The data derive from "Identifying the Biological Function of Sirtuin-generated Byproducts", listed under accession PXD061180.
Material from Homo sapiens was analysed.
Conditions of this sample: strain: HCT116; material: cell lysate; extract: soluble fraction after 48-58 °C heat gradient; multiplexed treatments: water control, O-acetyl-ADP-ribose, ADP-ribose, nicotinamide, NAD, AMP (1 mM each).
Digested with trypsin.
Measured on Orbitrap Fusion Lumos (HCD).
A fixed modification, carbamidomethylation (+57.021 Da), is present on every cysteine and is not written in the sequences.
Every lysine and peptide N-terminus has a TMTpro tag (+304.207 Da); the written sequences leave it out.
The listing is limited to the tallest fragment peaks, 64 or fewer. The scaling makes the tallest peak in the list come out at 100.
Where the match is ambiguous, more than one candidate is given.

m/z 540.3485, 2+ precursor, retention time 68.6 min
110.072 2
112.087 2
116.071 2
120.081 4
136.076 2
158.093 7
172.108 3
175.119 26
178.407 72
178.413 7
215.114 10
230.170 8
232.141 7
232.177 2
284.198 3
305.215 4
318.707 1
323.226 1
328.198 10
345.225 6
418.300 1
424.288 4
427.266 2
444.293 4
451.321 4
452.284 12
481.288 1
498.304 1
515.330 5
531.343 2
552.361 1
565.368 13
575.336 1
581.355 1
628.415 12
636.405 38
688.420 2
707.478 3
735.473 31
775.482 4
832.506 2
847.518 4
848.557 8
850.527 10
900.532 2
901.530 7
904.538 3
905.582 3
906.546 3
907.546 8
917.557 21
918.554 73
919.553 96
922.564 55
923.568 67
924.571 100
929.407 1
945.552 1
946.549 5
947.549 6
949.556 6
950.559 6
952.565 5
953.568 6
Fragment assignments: 175.119 y1 | 232.141 y2 | 345.225 y3 | 444.293 y4 | 515.330 y5 | 628.415 y6 | 452.284 b1 | 565.368 b2 | 636.405 b3 | 735.473 b4 | 848.557 b5 | 905.582 b6 | 158.093 y1-NH3 | 215.114 y2-NH3 | 328.198 y3-NH3 | 427.266 y4-NH3 | 498.304 y5-NH3 | 424.288 a1 | 707.478 a4 | 531.343 prec-H2O²⁺ | 284.198 int LAV | 112.087 imm(R-NH3) | 120.081 imm(F) | 305.215 whole tag
Best match: FLAVLGR
Confidence: 0.99
Monoisotopic mass: 1078.6824 Da
Mass error: +0.1 ppm
Share of listed intensity explained: 27%
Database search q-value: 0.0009
Measured neutral mass: 1078.682 Da
Residues the ladder does not order: none